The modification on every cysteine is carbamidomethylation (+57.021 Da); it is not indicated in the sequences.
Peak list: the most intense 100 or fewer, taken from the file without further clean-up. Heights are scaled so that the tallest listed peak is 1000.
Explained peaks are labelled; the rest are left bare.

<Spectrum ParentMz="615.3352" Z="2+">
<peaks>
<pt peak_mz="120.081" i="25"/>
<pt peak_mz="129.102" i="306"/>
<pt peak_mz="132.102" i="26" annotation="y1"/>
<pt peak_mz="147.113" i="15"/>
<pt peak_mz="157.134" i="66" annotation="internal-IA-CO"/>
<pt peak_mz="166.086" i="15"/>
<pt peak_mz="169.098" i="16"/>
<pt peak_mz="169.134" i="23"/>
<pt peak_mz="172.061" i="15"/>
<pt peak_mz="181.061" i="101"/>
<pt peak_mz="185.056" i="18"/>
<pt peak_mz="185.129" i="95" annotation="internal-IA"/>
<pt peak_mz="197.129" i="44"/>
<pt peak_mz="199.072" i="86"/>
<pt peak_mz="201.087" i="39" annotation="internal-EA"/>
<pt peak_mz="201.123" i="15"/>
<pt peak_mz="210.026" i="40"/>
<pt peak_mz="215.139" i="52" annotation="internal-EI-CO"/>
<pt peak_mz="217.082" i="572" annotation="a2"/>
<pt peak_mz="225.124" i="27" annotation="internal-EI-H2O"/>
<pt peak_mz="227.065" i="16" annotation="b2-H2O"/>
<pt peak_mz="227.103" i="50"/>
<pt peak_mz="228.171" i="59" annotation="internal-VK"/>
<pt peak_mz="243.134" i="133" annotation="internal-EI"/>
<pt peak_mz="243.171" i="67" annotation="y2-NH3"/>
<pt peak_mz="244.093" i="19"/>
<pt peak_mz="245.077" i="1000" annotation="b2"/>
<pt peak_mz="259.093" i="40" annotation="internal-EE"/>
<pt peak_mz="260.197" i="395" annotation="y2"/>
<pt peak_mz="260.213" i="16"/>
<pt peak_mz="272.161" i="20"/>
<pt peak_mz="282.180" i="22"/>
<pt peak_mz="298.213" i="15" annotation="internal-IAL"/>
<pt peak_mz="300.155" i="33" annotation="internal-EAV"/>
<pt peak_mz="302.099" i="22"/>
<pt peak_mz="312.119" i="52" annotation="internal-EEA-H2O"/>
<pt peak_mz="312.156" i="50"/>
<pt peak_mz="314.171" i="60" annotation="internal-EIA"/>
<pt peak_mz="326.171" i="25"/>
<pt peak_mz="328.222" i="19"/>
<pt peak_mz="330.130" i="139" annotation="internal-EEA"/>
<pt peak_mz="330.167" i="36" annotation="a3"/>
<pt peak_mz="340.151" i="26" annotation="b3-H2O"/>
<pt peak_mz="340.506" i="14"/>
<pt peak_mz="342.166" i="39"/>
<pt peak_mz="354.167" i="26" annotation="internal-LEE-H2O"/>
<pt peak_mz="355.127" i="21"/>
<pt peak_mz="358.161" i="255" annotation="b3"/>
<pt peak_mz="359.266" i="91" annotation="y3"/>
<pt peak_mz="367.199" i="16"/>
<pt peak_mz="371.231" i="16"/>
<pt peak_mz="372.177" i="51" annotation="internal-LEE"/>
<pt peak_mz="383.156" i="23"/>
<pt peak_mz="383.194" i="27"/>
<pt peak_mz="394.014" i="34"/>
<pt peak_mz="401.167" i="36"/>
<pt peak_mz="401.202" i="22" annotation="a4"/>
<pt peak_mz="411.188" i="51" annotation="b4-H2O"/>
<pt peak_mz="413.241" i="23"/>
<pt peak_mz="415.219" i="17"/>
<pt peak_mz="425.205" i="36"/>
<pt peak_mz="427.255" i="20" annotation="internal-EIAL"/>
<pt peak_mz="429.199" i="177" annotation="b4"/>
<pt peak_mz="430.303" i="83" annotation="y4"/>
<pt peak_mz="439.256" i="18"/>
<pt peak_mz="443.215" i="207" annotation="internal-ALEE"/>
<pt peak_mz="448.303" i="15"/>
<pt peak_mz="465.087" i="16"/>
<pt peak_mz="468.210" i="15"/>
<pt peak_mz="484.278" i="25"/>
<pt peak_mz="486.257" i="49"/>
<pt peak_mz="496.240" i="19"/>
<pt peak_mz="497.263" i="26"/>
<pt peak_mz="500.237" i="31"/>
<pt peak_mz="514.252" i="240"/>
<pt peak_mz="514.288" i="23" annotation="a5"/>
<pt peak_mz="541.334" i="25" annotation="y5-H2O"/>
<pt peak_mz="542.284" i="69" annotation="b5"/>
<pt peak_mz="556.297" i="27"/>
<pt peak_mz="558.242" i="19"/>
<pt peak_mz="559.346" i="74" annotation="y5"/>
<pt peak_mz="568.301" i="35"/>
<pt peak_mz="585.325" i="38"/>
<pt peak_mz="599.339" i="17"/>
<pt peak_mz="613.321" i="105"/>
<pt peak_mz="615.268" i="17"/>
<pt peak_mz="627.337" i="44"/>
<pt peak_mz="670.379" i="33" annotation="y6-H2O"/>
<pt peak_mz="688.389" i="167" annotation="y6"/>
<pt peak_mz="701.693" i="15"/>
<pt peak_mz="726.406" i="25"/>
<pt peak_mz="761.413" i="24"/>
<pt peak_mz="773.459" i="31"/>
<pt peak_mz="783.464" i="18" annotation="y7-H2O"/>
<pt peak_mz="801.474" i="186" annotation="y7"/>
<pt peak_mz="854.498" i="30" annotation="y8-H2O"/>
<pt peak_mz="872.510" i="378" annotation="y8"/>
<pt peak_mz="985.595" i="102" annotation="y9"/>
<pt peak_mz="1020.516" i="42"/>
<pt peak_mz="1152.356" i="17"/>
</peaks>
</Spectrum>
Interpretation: DEIALEEAVKL (99%)
Modified residues: none | Monoisotopic mass: 1228.6551 Da | Matched intensity: 70% | From protein: Electron transfer flavoprotein subunit beta (etfb-1, Q9TXI4) | Protein positions: 39-49 | Organism: Caenorhabditis elegans | Precursor neutral mass: 1228.656 Da

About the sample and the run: In terms of species, the sample is from Caenorhabditis elegans. Sample conditions: strain: syp-4::ha(ie29); gfp::cosa-1(meIs8); genotype: HA-tagged SYP-4, GFP-tagged COSA-1; material: meiotic nuclei from germline; time: young adult (48 hours after L1); medium: peptone-enriched nematode growth medium with E. coli OP50; treatment: bait: anti-HA antibody (SYP-4::HA); extract: anti-HA immunoprecipitation, in-gel digestion. Protease used: chymotrypsin.